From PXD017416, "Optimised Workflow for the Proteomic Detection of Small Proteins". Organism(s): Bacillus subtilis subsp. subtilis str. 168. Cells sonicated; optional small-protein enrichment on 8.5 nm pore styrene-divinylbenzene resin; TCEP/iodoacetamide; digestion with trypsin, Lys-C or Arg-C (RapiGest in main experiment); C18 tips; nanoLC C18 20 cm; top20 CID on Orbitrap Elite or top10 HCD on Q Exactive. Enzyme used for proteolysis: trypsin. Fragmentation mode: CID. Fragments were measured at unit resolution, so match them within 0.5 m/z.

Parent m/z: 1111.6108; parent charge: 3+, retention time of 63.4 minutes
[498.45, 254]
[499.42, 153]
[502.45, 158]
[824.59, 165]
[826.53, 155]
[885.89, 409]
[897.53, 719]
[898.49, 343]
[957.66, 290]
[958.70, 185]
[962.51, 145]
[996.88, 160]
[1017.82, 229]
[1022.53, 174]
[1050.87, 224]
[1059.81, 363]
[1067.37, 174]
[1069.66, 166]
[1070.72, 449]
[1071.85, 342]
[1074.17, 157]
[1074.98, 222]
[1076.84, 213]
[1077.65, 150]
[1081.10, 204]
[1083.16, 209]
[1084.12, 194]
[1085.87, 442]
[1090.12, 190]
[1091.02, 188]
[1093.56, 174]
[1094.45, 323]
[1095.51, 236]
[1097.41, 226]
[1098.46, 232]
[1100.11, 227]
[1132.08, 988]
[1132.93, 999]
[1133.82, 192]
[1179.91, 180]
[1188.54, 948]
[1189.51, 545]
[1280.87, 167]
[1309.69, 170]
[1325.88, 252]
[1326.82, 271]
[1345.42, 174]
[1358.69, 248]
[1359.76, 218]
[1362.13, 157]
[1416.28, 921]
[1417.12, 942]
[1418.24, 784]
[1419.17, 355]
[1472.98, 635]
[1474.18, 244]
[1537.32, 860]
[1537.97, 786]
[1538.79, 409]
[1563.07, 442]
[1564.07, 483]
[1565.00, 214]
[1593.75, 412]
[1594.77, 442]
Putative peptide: RLIDIVNPTPQ[Deamidated]TVDALMRLDLPSGVDIEIK - likely
Observed mass: 3331.811 Da
Peak annotations: b20 2+ at 1132.08; b21 2+ at 1188.54; b26 2+ at 1416.28; b28 2+ at 1537.32; b27 2+ at 1472.98; b14 at 1564.07; y10 at 1070.72; b29 2+ at 1593.75; y16 2+ at 885.89; y29 3+ at 1059.81; y10 isotope at 1071.85; y9 at 957.66; b4 at 498.45; b25 2+ at 1358.69; b19 2+ at 1074.98; b14 isotope at 1565.00; y9 isotope at 958.70; b21-H2O 2+ at 1179.91; b9 at 1022.53; b24 2+ at 1309.69; b23 2+ or y12-H2O at 1280.87; b7 at 824.59; y4 at 502.45; y25 2+ at 1362.13